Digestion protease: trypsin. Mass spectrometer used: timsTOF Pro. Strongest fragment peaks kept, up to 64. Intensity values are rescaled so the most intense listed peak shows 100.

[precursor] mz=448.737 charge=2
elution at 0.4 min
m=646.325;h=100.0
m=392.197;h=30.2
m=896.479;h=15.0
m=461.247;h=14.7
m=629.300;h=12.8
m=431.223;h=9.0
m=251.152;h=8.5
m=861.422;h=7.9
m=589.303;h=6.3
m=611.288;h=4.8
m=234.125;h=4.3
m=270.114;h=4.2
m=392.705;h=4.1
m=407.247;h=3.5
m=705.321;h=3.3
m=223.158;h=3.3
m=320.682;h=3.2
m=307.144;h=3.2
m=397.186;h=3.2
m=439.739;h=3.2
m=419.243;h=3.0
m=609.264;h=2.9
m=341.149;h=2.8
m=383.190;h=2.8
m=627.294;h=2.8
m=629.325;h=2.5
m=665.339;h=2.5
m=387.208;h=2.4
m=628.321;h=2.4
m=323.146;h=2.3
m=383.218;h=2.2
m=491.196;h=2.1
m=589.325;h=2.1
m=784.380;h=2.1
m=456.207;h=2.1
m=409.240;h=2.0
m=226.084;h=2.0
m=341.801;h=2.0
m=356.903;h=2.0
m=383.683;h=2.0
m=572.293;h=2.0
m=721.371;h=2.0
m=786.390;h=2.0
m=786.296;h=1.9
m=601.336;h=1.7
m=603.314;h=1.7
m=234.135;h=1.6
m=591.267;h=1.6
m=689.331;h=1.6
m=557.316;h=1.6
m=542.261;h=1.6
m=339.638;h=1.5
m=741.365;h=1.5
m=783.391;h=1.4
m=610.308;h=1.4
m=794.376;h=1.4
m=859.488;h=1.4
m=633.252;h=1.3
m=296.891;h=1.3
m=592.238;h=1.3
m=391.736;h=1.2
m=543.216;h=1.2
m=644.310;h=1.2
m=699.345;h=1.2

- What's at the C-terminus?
  Arginine (R).

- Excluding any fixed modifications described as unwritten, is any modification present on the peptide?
  None to report.

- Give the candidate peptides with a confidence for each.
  {"LHGQGTAGR": "99%"}

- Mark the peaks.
  461.247 = y5 | 589.303 = y6 | 646.325 = y7 | 783.391 = y8 | 392.197 = y8++ | 251.152 = b2 | 665.339 = b7 | 628.321 = y7-H2O | 629.300 = y7-NH3 | 383.190 = y8-H2O++ | 383.683 = y8-NH3++ | 705.321 = b8-NH3 | 223.158 = a2 | 439.739 = prec-H2O++ | 323.146 = internal-HGQ

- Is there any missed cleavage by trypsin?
  Count: 0.

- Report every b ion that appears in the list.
  b2 and b7.